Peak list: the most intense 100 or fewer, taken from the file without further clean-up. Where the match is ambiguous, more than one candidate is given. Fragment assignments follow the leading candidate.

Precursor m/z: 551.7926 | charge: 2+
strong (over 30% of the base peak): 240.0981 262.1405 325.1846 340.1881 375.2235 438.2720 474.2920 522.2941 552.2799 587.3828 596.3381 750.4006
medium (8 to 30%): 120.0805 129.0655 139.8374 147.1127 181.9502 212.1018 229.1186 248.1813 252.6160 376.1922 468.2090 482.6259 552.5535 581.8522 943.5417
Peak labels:
| m/z | ion |
|---|---|
| 147.1127 | y1 |
| 262.1405 | y2 |
| 375.2235 | y3 |
| 522.2941 | y4 |
| 750.4006 | y6 |
| 240.0981 | b2 |
| 468.2090 | b4 |
| 212.1018 | a2 |
| 325.1846 | a3 |
| 229.1186 | int LD |
| 120.0805 | F immonium |
Possible peptides:
1. (-17.03)-QQLDLFIDK | 99%
Monoisotopic mass: 1101.5706 Da
Precursor error: +0.0 ppm
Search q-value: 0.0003
Observed mass: 1101.571 Da
Order not fixed by the main ion series: Q1-Q2

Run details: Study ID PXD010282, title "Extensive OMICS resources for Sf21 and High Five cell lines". Organisms in this study: Spodoptera frugiperda and Trichoplusia ni. Protease: trypsin. Fragment peaks have been charge-reduced to 1+ wherever their charge could be determined.